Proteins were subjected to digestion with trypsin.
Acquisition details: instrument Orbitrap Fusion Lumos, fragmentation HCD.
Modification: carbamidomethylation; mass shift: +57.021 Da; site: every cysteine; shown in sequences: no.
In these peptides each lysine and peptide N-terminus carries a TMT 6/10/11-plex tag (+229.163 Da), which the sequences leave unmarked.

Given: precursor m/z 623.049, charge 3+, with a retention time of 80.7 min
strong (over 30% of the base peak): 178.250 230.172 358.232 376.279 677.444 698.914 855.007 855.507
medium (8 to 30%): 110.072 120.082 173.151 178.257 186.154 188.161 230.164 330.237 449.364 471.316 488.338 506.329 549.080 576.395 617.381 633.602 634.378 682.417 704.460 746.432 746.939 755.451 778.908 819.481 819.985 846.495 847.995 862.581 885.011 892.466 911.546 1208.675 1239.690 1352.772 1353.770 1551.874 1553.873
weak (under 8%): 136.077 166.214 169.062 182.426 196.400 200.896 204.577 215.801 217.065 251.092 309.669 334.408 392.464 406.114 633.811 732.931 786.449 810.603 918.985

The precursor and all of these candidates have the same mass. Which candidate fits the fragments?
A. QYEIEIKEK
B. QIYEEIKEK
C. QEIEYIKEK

It's B: QIYEEIKEK. In terms of matched b and y ions, the counts are 7 for A, 11 for B and 8 for C.

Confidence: 0.99
Assigned peaks: 136.077 [immonium Y], 230.172 [intact tag], 330.237 [a1], 358.232 [b1], 376.279 [y1], 471.316 [b2], 488.338 [y4^2+], 617.381 [y6^2+], 634.378 [b3], 698.914 [y7^2+], 746.432 [b8^2+], 746.939 [y8-NH3^2+], 755.451 [y8^2+], 862.581 [y3], 892.466 [b5]